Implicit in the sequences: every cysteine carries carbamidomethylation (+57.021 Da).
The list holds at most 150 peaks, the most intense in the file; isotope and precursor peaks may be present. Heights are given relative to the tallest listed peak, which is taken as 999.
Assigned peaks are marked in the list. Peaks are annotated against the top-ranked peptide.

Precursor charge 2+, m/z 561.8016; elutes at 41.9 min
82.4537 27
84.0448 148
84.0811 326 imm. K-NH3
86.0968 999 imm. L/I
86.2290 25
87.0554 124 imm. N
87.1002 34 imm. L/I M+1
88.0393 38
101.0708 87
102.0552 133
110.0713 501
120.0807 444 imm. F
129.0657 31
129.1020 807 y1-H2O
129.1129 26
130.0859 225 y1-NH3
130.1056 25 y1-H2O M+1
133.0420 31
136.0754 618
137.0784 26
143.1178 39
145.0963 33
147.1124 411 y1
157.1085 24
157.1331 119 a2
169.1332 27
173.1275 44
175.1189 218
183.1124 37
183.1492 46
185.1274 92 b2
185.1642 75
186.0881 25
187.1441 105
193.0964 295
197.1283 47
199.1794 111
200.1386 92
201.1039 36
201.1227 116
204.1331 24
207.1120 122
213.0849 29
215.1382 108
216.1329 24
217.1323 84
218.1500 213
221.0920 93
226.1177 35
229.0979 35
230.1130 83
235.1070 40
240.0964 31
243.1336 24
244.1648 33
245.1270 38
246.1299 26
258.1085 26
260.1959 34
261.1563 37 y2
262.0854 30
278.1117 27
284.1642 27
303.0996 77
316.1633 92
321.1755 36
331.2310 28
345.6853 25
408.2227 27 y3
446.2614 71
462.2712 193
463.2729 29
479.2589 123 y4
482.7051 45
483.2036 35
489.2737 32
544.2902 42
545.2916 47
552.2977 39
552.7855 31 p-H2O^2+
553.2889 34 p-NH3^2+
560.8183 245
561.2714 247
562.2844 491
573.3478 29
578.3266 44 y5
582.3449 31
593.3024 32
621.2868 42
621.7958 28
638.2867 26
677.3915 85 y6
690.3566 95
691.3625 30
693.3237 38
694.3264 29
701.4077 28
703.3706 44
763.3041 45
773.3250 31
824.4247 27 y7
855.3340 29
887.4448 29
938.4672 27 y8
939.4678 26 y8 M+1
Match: LANM(+15.99)VVAFNK
Probability correct: 0.99
Other candidates: none close
PTMs: oxidation on M4
Elemental formula: C50H83N13O14S
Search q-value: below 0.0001
Residues the ladder does not order: L1-A2
Probable co-eluting peptide: GYGYHGYGHPMPFAK [z=3] - 218.1500 y2 | 221.0920 b2 | 278.1117 b3 | 462.2712 y4 | 690.3566 y6 | 855.3340 b8

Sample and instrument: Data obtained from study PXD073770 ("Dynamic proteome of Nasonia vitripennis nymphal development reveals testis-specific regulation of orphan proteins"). This sample is of Nasonia vitripennis origin. The digest was prepared with trypsin. For these measurements the instrument was Q Exactive HF.